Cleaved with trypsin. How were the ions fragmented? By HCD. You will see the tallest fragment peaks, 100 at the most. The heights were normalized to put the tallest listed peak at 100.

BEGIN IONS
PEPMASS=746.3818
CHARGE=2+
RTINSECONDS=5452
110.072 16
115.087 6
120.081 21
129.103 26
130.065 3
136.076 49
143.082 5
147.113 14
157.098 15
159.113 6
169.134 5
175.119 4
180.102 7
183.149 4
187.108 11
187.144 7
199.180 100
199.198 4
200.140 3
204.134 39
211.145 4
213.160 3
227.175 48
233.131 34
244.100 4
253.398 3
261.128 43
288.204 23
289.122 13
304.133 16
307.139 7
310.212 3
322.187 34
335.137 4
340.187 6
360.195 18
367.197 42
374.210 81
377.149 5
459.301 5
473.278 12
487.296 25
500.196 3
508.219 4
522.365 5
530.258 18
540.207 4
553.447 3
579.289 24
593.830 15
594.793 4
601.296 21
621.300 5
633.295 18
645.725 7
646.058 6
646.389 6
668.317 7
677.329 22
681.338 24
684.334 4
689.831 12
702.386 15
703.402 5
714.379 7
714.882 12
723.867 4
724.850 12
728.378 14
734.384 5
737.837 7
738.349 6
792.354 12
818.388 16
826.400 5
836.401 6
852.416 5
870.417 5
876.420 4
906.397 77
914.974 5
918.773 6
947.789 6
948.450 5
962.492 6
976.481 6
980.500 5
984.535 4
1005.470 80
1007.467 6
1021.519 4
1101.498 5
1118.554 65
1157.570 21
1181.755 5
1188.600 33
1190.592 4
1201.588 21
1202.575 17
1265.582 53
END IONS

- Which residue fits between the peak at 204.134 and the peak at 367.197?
  The distance between the peaks is 163.063, which fits the residue mass of tyrosine (Y), 163.063.

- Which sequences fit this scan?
  LIM[+15.9949]LVNDFYYGK 99%

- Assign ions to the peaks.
  199.180 -> a2 | 374.210 -> b3 | 1005.470 -> y8 | 906.397 -> y7 | 1118.554 -> y9 | 1265.582 -> y10 | 136.076 -> Y immonium | 227.175 -> b2 | 261.128 -> int IM[+15.9949] | 367.197 -> y3 | 204.134 -> y2 | 233.131 -> int IM[+15.9949]-CO | 129.103 -> y1-H2O | 487.296 -> b4 | 677.329 -> y5 | 1201.588 -> y10-CH4SO | 601.296 -> y10-CH4SO^2 | 120.081 -> F immonium | 633.295 -> y10^2 | 530.258 -> y4 | 360.195 -> int M[+15.9949]LV | 147.113 -> y1 | 473.278 -> int IM[+15.9949]LV | 792.354 -> y6 | 714.882 -> p-CH4SO^2 M+1 | 689.831 -> y11^2 | 187.108 -> y2-NH3 | 714.379 -> p-CH4SO^2 | 962.492 -> b8 | 459.301 -> a4 | 522.365 -> b5-CH4SO | 540.207 -> int NDFY | 310.212 -> b3-CH4SO | 213.160 -> int LV

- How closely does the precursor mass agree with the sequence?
  The calculated value is m/z 746.3812, and the resulting error is +0.7 ppm.

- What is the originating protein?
  Zinc finger protein 280D (ZNF280D, Q6N043), residues 295 to 306.

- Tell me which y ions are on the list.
  y1, y2, y3, y4, y5, y6, y7, y8, y9, y10 and y11.

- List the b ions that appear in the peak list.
  b2, b3, b4 and b8.